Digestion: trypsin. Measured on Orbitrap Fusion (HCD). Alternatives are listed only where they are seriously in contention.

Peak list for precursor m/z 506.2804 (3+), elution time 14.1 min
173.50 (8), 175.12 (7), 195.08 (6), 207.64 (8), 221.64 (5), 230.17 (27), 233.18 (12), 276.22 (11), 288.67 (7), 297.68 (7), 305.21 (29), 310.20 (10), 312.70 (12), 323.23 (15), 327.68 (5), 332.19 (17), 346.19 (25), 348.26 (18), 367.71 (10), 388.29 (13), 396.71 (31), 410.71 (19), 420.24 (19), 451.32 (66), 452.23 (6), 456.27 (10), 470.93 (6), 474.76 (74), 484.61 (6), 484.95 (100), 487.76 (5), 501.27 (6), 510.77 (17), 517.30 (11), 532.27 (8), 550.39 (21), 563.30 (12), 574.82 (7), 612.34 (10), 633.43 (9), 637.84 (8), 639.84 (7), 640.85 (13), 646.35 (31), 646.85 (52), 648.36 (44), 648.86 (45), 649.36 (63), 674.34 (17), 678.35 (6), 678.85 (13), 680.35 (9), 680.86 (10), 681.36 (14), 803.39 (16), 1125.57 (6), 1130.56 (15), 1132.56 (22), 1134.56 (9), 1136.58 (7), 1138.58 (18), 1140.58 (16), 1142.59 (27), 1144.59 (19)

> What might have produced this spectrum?
[TMTpro]-DRDEM[Oxidation]VK[TMTpro] - 0.99

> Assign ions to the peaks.
451.32  y1 +K[TMTpro]
550.39  y2 +V
420.24  b1 +[TMTpro]-D
288.67  b2^2 +R
346.19  b3^2 +D
410.71  b4^2 +E
633.43  y3-CH4SO
674.34  b3-NH3
803.39  b4-NH3
484.95  precursor-CH4SO^3
305.21  intact tag

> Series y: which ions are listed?
y1 and y2.

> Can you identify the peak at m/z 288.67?
m/z 288.67 is b2^2: the first 2 residues (DR), charge 2+.

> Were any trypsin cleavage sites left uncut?
Missed after R2; count 1.

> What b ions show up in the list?
b1, b2, b3 and b4.